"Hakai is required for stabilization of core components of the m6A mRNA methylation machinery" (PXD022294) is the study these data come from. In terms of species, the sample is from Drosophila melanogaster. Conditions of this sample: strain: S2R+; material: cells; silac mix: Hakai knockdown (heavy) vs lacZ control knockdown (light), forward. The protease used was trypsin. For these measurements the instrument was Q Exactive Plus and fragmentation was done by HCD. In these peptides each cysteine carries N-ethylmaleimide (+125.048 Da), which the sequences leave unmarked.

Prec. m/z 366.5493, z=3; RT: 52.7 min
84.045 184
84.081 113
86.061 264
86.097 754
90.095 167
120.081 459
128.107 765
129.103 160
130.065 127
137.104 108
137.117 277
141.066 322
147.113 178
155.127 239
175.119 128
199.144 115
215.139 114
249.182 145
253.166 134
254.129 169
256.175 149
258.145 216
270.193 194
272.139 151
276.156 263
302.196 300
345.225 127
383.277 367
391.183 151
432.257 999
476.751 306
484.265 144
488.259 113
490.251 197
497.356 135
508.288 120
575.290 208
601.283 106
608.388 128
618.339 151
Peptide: IRLPQVDEK - 0.99
Modified residues: none | Chemical formula: C48H84N14O15 | Monoisotopic mass: 1096.6241 Da | Precursor mass error: +1.8 ppm | Explained intensity: 36% | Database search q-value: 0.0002 | Source protein: U4/U6 small nuclear ribonucleoprotein Prp31 (Prp31, Q9VUM1) | Species: Drosophila melanogaster
Ion assignments:
147.113,y1
276.156,y2
391.183,y3
490.251,y4
270.193,b2
383.277,b3
608.388,b5
129.103,y1-H2O
258.145,y2-H2O
601.283,y5-NH3
484.265,y8-NH3²⁺
253.166,b2-NH3
345.225,b6-H2O²⁺
84.045,imm. E-H2O
84.081,imm. K-NH3
86.097,imm. L/I